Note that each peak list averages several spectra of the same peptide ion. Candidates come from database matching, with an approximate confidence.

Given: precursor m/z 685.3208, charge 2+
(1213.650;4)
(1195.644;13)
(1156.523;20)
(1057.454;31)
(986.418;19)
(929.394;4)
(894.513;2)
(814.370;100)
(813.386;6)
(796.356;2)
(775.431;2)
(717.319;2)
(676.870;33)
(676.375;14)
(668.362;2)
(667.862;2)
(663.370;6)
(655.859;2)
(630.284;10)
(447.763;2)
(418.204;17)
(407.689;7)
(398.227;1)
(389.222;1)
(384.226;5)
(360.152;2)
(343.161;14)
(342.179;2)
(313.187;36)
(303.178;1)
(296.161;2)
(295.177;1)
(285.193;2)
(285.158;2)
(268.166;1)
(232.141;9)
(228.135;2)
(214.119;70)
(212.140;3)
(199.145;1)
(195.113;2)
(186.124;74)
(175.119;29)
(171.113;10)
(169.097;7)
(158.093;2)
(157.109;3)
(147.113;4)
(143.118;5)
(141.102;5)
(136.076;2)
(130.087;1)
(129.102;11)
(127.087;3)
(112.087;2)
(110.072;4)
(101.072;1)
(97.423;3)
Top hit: NVVAGDPSPDGQ(deam)GR (prob. 0.99)
Modifications: deamidation on Q12 | Chemical formula: C55H88N18O23 | Calculated mass: 1368.6270 Da | Bond coverage: 10 of 13 | Protein's organism: Escherichia coli
Assignments:
(1213.650;4) none
(1195.644;13) none
(1156.523;20) y12
(1057.454;31) y11
(986.418;19) y10
(929.394;4) y9
(894.513;2) none
(814.370;100) y8
(813.386;6) none
(796.356;2) y8-H2O
(775.431;2) none
(717.319;2) y7
(676.870;33) none
(676.375;14) none
(668.362;2) none
(667.862;2) none
(663.370;6) none
(655.859;2) none
(630.284;10) y6
(447.763;2) none
(418.204;17) y4
(407.689;7) y8(2+)
(398.227;1) none
(389.222;1) none
(384.226;5) b4
(360.152;2) none
(343.161;14) internal VAGD
(342.179;2) none
(313.187;36) b3
(303.178;1) none
(296.161;2) b3-NH3
(295.177;1) b3-H2O
(285.193;2) a3
(285.158;2) none
(268.166;1) none
(232.141;9) y2
(228.135;2) internal VAG
(214.119;70) b2
(212.140;3) none
(199.145;1) internal VV
(195.113;2) none
(186.124;74) a2
(175.119;29) y1
(171.113;10) internal VA
(169.097;7) none
(158.093;2) y1-NH3
(157.109;3) y1-H2O
(147.113;4) none
(143.118;5) internal VA-CO
(141.102;5) none
(136.076;2) none
(130.087;1) none
(129.102;11) none
(127.087;3) none
(112.087;2) immonium R-NH3
(110.072;4) none
(101.072;1) none
(97.423;3) none

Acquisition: Source organism: Escherichia coli. MS2 fragmentation method: HCD.